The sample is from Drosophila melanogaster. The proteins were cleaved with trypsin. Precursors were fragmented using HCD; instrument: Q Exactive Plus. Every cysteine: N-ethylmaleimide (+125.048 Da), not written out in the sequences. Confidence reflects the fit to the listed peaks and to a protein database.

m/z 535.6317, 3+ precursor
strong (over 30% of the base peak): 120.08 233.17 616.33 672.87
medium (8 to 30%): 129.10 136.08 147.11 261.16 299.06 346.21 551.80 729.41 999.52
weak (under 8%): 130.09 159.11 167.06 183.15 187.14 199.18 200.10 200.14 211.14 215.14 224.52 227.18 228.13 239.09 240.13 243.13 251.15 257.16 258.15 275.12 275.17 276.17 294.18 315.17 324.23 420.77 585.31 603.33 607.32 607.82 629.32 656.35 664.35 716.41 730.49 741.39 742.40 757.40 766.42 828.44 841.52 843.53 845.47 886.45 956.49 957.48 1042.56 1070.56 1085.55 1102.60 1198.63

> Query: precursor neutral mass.
The value is 1603.873 Da, the product of (m/z − 1.00728) and 3.

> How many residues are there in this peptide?
The peptide has 14 residues.

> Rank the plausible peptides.
#1 FLLEGFRLPGEAQK	0.99

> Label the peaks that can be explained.
mz,ion
147.11,y1
275.17,y2
346.21,y3
629.32,y6
315.17,y6++
742.40,y7
1102.60,y10
551.80,y10++
616.33,y11++
672.87,y12++
729.41,y13++
261.16,b2
129.10,y1-H2O
130.09,y1-NH3
257.16,y2-H2O
258.15,y2-NH3
607.32,y11-H2O++
607.82,y11-NH3++
664.35,y12-NH3++
845.47,b7-H2O
233.17,a2
183.15,internal LP-CO
199.18,internal LL-CO
200.10,internal AQ
211.14,internal LP
215.14,internal LE-CO
227.18,internal LL
243.13,internal LE
120.08,imm F